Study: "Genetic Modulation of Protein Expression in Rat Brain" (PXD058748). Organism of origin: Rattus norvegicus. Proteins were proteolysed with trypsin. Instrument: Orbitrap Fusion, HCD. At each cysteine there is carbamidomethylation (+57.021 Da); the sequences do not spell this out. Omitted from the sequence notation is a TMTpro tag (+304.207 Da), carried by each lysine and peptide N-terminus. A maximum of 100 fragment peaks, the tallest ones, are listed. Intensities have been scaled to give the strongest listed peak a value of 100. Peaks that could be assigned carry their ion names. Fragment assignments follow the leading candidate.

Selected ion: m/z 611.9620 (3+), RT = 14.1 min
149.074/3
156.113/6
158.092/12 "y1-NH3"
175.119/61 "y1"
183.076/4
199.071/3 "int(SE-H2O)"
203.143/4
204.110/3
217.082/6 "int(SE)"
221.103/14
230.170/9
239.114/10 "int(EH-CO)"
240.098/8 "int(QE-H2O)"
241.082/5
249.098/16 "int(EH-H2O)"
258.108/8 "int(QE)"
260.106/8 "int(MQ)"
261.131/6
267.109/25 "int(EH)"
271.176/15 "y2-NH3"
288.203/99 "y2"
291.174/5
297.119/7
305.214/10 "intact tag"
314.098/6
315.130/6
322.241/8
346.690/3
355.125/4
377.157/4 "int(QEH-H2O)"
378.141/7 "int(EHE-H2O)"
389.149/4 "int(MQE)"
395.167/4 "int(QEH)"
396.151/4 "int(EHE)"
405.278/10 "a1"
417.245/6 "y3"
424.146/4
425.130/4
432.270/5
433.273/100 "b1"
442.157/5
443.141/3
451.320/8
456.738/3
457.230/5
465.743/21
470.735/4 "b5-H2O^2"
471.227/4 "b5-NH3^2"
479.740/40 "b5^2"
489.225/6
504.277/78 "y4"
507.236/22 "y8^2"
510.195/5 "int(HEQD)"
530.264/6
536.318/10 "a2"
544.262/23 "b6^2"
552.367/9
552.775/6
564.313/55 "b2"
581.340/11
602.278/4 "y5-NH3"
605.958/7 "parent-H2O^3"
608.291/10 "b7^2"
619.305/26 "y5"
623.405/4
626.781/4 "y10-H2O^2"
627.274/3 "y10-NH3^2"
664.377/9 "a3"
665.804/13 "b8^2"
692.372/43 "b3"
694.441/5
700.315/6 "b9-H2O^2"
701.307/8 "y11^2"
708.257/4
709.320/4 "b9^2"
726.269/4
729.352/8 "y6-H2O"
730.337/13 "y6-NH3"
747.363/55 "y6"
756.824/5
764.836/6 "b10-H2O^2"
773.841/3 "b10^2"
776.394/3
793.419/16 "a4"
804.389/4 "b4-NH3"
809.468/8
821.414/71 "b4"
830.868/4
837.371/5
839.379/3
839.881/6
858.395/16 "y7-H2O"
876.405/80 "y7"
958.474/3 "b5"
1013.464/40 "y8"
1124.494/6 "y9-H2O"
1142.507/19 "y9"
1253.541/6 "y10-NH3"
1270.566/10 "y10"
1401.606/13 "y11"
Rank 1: QMQEHEQDSELR
Confidence: very high
Modifications: only the fixed ones
Molecular formula: C68[13C]7H121N21[15N]2O28S
Precursor error: -0.3 ppm
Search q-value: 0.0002
Protein match: Serine/threonine-protein kinase TAO1 (Taok1, O88664)
Residues: 450-461
Neutral mass: 1832.864 Da
Order not fixed by the main ion series: none